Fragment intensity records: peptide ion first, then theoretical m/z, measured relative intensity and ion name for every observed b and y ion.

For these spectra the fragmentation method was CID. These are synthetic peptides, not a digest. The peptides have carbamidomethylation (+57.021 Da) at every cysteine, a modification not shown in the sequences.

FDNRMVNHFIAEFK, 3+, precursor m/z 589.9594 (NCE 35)
peak 263.103 2.0 b2
peak 294.181 32.0 y2
peak 304.176 2.0 y5(2+)
peak 332.647 1.0 b5(2+)
peak 377.146 3.0 b3
peak 382.181 1.0 b6(2+)
peak 423.224 2.0 y3
peak 439.203 2.0 b7(2+)
peak 446.240 14.0 y7(2+)
peak 494.261 30.0 y4
peak 503.261 68.0 y8(2+)
peak 507.732 36.0 b8(2+)
peak 533.247 9.0 b4
peak 552.795 10.0 y9(2+)
peak 581.267 24.0 b9(2+)
peak 607.345 26.0 y5
peak 618.316 2.0 y10(2+)
peak 637.809 14.0 b10(2+)
peak 664.287 7.0 b5
peak 673.327 20.0 b11(2+)
peak 696.366 3.0 y11(2+)
peak 737.848 100.0 b12(2+)
peak 753.388 9.0 y12(2+)
peak 754.413 28.0 y6
peak 763.356 10.0 b6
peak 810.901 3.0 y13(2+)
peak 811.383 12.0 b13(2+)
peak 877.398 10.0 b7
peak 891.472 3.0 y7
peak 1005.515 3.0 y8
peak 1014.457 5.0 b8

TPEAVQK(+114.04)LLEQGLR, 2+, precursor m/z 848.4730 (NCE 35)
peak 288.203 4.0 y2
peak 328.150 9.0 b3
peak 345.224 28.0 y3
peak 399.187 19.0 b4
peak 414.751 2.0 y7(2+)
peak 473.283 65.0 y4
peak 491.272 3.0 b8(2+)
peak 498.256 22.0 b5
peak 535.819 3.0 y8(2+)
peak 599.849 8.0 y9(2+)
peak 602.326 100.0 y5
peak 612.335 3.0 b10(2+)
peak 626.314 19.0 b6
peak 649.383 8.0 y10(2+)
peak 676.364 4.0 b11(2+)
peak 684.902 29.0 y11(2+)
peak 704.875 10.0 b12(2+)
peak 715.410 82.0 y6
peak 749.423 27.0 y12(2+)
peak 761.417 5.0 b13(2+)
peak 797.949 26.0 y13(2+)
peak 828.494 70.0 y7
peak 868.452 16.0 b7
peak 981.536 40.0 b8
peak 1070.632 55.0 y8
peak 1094.620 55.0 b9
peak 1198.690 69.0 y9
peak 1223.663 49.0 b10
peak 1297.759 20.0 y10
peak 1351.722 25.0 b11
peak 1368.796 22.0 y11
peak 1408.743 6.0 b12
peak 1497.838 5.0 y12
peak 1521.827 18.0 b13

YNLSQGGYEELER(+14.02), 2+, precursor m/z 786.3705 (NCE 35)
peak 278.114 24.0 b2
peak 318.177 6.0 y2
peak 391.198 14.0 b3
peak 426.709 4.0 y6(2+)
peak 431.261 11.0 y3
peak 455.219 4.0 y7(2+)
peak 478.230 9.0 b4
peak 483.730 4.0 y8(2+)
peak 547.759 5.0 y9(2+)
peak 560.304 16.0 y4
peak 591.275 4.0 y10(2+)
peak 606.288 15.0 b5
peak 647.817 30.0 y11(2+)
peak 663.310 10.0 b6
peak 689.346 27.0 y5
peak 704.839 14.0 y12(2+)
peak 720.331 9.0 b7
peak 852.410 12.0 y6
peak 883.394 6.0 b8
peak 909.431 23.0 y7
peak 966.453 100.0 y8
peak 1012.437 4.0 b9
peak 1094.511 36.0 y9
peak 1141.480 3.0 b10
peak 1181.543 80.0 y10
peak 1254.564 5.0 b11
peak 1294.627 19.0 y11
peak 1383.606 4.0 b12

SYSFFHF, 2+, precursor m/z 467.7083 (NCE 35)
peak 166.086 23.0 y1
peak 251.103 43.0 b2
peak 303.145 5.0 y2
peak 338.135 7.0 b3
peak 342.661 2.0 y5(2+)
peak 385.169 23.0 b6(2+)
peak 424.192 6.0 y6(2+)
peak 450.214 96.0 y3
peak 485.203 4.0 b4
peak 597.282 9.0 y4
peak 632.271 1.0 b5
peak 684.314 100.0 y5
peak 769.330 20.0 b6

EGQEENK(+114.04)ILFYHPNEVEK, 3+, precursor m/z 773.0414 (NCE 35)
peak 252.637 1.0 y4(2+)
peak 276.155 2.0 y2
peak 315.130 2.0 b3
peak 358.185 2.0 y6(2+)
peak 375.224 7.0 y3
peak 426.714 30.0 y7(2+)
peak 444.173 2.0 b4
peak 504.266 3.0 y4
peak 508.246 13.0 y8(2+)
peak 521.744 2.0 b8(2+)
peak 573.215 3.0 b5
peak 578.286 2.0 b9(2+)
peak 581.780 42.0 y9(2+)
peak 618.309 5.0 y5
peak 638.322 33.0 y10(2+)
peak 651.820 4.0 b10(2+)
peak 687.258 5.0 b6
peak 694.864 38.0 y11(2+)
peak 715.362 100.0 y6
peak 733.352 3.0 b11(2+)
peak 801.881 7.0 b12(2+)
peak 815.933 18.0 y12(2+)
peak 852.421 34.0 y7
peak 872.954 34.0 y13(2+)
peak 907.429 1.0 b14(2+)
peak 929.396 15.0 b7
peak 937.476 31.0 y14(2+)
peak 971.950 3.0 b15(2+)
peak 1001.997 25.0 y15(2+)
peak 1015.484 21.0 y8
peak 1021.484 6.0 b16(2+)
peak 1042.480 5.0 b8
peak 1066.026 2.0 y16(2+)
peak 1086.006 7.0 b17(2+)
peak 1094.537 2.0 y17(2+)
peak 1155.564 4.0 b9
peak 1162.553 16.0 y9
peak 1275.637 8.0 y10
peak 1302.632 2.0 b10
peak 1388.721 1.0 y11
peak 1465.696 2.0 b11

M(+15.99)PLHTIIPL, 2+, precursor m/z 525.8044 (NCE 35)
peak 229.155 68.0 y2
peak 245.095 1.0 b2
peak 342.239 7.0 y3
peak 403.760 1.0 y7(2+)
peak 411.731 2.0 b7(2+)
peak 460.257 12.0 b8(2+)
peak 495.238 3.0 b4
peak 709.370 7.0 b6
peak 822.454 100.0 b7

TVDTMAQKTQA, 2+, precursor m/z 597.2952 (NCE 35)
peak 201.123 11.0 b2
peak 218.114 6.0 y2
peak 316.150 8.0 b3
peak 319.161 5.0 y3
peak 417.198 4.0 b4
peak 438.218 1.0 b8(2+)
peak 447.256 26.0 y4
peak 488.742 21.0 b9(2+)
peak 497.237 19.0 y9(2+)
peak 548.238 35.0 b5
peak 552.771 100.0 b10(2+)
peak 575.315 38.0 y5
peak 619.276 8.0 b6
peak 646.352 32.0 y6
peak 747.334 16.0 b7
peak 777.392 13.0 y7
peak 875.429 13.0 b8
peak 878.440 9.0 y8
peak 976.477 23.0 b9
peak 993.467 21.0 y9

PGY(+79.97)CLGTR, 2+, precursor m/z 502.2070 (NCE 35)
peak 155.081 7.0 b2
peak 175.119 27.0 y1
peak 223.640 3.0 y4(2+)
peak 276.167 12.0 y2
peak 303.655 3.0 y5(2+)
peak 333.188 66.0 y3
peak 398.111 28.0 b3
peak 425.170 2.0 y6(2+)
peak 446.272 27.0 y4
peak 453.681 48.0 y7(2+)
peak 558.142 18.0 b4
peak 606.303 29.0 y5
peak 671.226 23.0 b5
peak 728.247 13.0 b6
peak 829.295 13.0 b7
peak 849.332 37.0 y6
peak 906.354 100.0 y7

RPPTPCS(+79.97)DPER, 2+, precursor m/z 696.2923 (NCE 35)
peak 254.161 37.0 b2
peak 355.176 2.0 b6(2+)
peak 401.214 100.0 y3
peak 452.262 12.0 b4
peak 470.665 14.0 y7(2+)
peak 516.241 15.0 y4
peak 544.715 1.0 b9(2+)
peak 549.314 7.0 b5
peak 569.715 2.0 y9(2+)
peak 609.236 3.0 b10(2+)
peak 618.242 9.0 y10(2+)
peak 683.240 6.0 y5
peak 709.345 2.0 b6
peak 843.270 2.0 y6
peak 876.343 3.0 b7
peak 940.323 11.0 y7
peak 991.370 29.0 b8
peak 1041.371 7.0 y8
peak 1138.423 35.0 y9
peak 1217.466 2.0 b10
peak 1235.476 3.0 y10

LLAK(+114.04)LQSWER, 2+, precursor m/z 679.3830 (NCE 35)
peak 227.175 6.0 b2
peak 298.213 3.0 b3
peak 304.162 9.0 y2
peak 409.711 1.0 y6(2+)
peak 434.766 1.0 b7(2+)
peak 490.241 20.0 y3
peak 530.780 24.0 y7(2+)
peak 540.350 25.0 b4
peak 566.299 100.0 y8(2+)
peak 577.273 54.0 y4
peak 622.841 25.0 y9(2+)
peak 653.434 36.0 b5
peak 705.331 48.0 y5
peak 781.493 28.0 b6
peak 818.416 65.0 y6
peak 868.525 8.0 b7
peak 1054.604 7.0 b8
peak 1060.553 13.0 y7
peak 1131.591 19.0 y8
peak 1183.647 8.0 b9

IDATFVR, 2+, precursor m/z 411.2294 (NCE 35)
peak 175.119 4.0 y1
peak 229.118 53.0 b2
peak 274.187 5.0 y2
peak 297.174 1.0 y5(2+)
peak 300.155 11.0 b3
peak 354.687 1.0 y6(2+)
peak 401.203 6.0 b4
peak 421.256 31.0 y3
peak 522.303 26.0 y4
peak 548.271 2.0 b5
peak 593.341 100.0 y5
peak 647.340 2.0 b6
peak 708.367 26.0 y6